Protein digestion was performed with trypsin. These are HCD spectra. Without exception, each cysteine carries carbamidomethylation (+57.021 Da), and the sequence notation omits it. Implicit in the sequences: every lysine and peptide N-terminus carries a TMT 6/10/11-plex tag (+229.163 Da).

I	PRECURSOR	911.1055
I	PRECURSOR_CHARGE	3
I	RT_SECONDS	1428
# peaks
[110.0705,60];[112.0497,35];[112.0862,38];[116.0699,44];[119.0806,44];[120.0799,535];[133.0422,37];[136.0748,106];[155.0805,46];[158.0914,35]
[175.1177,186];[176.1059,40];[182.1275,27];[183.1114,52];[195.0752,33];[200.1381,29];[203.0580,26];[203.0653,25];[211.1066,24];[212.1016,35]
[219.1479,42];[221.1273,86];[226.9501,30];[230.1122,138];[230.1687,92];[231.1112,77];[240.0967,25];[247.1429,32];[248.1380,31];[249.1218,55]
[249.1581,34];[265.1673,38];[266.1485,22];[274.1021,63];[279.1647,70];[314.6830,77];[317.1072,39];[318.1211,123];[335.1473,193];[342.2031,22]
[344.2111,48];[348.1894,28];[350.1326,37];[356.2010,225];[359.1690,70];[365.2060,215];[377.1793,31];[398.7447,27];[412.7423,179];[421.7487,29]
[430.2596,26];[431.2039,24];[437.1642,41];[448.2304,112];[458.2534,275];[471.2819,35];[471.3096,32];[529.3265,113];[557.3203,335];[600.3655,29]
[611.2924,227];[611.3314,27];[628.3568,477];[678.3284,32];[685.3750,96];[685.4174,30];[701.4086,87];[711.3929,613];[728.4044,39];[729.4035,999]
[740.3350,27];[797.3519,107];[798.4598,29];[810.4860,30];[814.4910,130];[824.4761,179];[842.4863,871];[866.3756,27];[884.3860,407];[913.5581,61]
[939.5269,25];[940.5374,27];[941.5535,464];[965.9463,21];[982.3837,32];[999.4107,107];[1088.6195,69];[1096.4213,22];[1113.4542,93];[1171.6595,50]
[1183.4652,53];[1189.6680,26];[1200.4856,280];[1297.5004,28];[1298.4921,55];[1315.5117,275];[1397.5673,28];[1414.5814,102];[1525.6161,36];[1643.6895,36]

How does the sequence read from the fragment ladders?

The 3+ precursor ion, m/z 911.1055, has neutral mass 2730.295 Da.

For the y series, read from the C-terminus and start from water plus a proton (19.018):
y1 175.1177: +156.0999 = R
y2 335.1473: +160.0296 = C(+57.02)
y3 448.2304: +113.0831 = L/I
y4 611.2924: +163.0620 = Y
y5 740.3350: +129.0426 = E
y6 797.3519: +57.0169 = G
y7 884.3860: +87.0341 = S
y8 999.4107: +115.0247 = D
y9 1113.4542: +114.0435 = N
y10 1200.4856: +87.0314 = S
y11 1315.5117: +115.0261 = D
y12 1414.5814: +99.0697 = V
y14 1643.6895: +229.1081 = a gap that fits Q + T (order open)
Remaining mass between the last y ion and MH+: 1087.61 = a stretch of undetermined residues

b ladder, starting at 1.007 for a proton, read from the N-terminus:
b1 344.2111: +343.2038 = N with the terminal +229.16
b2 458.2534: +114.0423 = N
b3 557.3203: +99.0669 = V
b4 628.3568: +71.0365 = A
b5 729.4035: +101.0467 = T
b6 842.4863: +113.0828 = L/I
b7 941.5535: +99.0672 = V
b8 1088.6195: +147.0660 = F
b9 1189.6680: +101.0485 = T

Across the two ladders, b 1189.6680 to the complement of y 1414.5814: 128.06 = Q

With a calculated mass of 2730.312 Da, NNVATLVFTQVDSNDSGEYICR is the matched peptide. Caveat: nothing in these steps tells L from I.

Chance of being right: 99%
Annotated peaks:
m/z 112.0862: immonium R-NH3
m/z 120.0799: immonium F
m/z 133.0422: immonium C(cam)
m/z 136.0748: immonium Y
m/z 158.0914: y1-NH3+
m/z 175.1177: y1+
m/z 203.0653: DS internal
m/z 212.1016: TQ-H2O internal
m/z 219.1479: VF-CO internal
m/z 221.1273: FT-CO internal
m/z 230.1122: TQ internal
m/z 230.1687: intact tag
m/z 231.1112: FT-H2O internal
m/z 247.1429: VF internal
m/z 249.1218: FT internal
m/z 274.1021: SGE internal
m/z 317.1072: DSN internal
m/z 318.1211: y2-NH3+
m/z 335.1473: y2+
m/z 344.2111: b1+
m/z 348.1894: VFT internal
m/z 350.1326: GEY internal
m/z 359.1690: FTQ-H2O internal
m/z 377.1793: FTQ internal
m/z 430.2596: a2+
m/z 431.2039: y3-NH3+
m/z 437.1642: SGEY internal
m/z 448.2304: y3+
m/z 458.2534: b2+
m/z 529.3265: a3+
m/z 557.3203: b3+
m/z 600.3655: a4+
m/z 611.2924: y4+
m/z 611.3314: b4-NH3+
m/z 628.3568: b4+
m/z 701.4086: a5+
m/z 711.3929: b5-H2O+
m/z 729.4035: b5+
m/z 740.3350: y5+
m/z 797.3519: y6+
m/z 814.4910: a6+
m/z 824.4761: b6-H2O+
m/z 842.4863: b6+
m/z 866.3756: y7-H2O+
m/z 884.3860: y7+
m/z 913.5581: a7+
m/z 941.5535: b7+
m/z 982.3837: y8-NH3+
m/z 999.4107: y8+
m/z 1088.6195: b8+
m/z 1096.4213: y9-NH3+
m/z 1113.4542: y9+
m/z 1171.6595: b9-H2O+
m/z 1183.4652: y10-NH3+
m/z 1189.6680: b9+
m/z 1200.4856: y10+
m/z 1297.5004: y11-H2O+
m/z 1298.4921: y11-NH3+
m/z 1315.5117: y11+
m/z 1414.5814: y12+
m/z 1525.6161: y13-NH3+
m/z 1643.6895: y14+